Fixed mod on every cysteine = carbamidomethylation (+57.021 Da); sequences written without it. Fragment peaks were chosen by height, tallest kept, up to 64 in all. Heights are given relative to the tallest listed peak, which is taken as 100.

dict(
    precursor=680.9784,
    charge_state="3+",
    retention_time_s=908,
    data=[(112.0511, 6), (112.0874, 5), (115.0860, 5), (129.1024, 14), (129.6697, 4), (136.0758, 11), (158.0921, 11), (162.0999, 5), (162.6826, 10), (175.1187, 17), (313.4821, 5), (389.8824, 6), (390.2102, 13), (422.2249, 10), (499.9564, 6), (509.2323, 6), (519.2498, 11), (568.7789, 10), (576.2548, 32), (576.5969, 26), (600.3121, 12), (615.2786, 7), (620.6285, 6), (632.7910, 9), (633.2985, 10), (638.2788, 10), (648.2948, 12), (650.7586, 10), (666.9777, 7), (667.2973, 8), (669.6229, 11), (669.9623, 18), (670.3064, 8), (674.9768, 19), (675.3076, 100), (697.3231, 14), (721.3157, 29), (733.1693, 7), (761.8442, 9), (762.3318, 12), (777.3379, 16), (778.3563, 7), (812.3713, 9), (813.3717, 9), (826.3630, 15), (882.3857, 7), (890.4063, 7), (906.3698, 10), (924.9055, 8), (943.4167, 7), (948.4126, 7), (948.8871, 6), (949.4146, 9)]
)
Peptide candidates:
* KADRESRYEEEEEQSR 0.99
Formula: C81H129N27O35 | Theoretical neutral mass: 2039.9144 Da | Error: -0.5 ppm | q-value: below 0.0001 | Species: Homo sapiens | Observed mass: 2039.913 Da
Explained peaks: 175.1187 is y1 +R, 390.2102 is y3 +QS, 519.2498 is y4 +E, 648.2948 is y5 +E, 777.3379 is y6 +E, 906.3698 is y7 +E, 721.3157 is y11 2+, 638.2788 is y15 3+, 600.3121 is b5, 422.2249 is b7 2+ +SR, 632.7910 is b10 2+ +YEE, 697.3231 is b11 2+ +E, 761.8442 is b12 2+ +E, 826.3630 is b13 2+ +E, 890.4063 is b14 2+ +Q, 158.0921 is y1-NH3, 948.4126 is y15-NH3 2+, 670.3064 is b6-NH3, 924.9055 is b15-H2O 2+, 674.9768 is precursor-H2O 3+, 675.3076 is precursor-NH3 3+, 112.0874 is immonium R-NH3, 136.0758 is immonium Y, 633.2985 is b10 2+ isotope

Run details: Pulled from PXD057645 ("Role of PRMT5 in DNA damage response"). In terms of species, the sample is from Homo sapiens. The proteins underwent trypsin digestion. Setup: Orbitrap Exploris 240, HCD.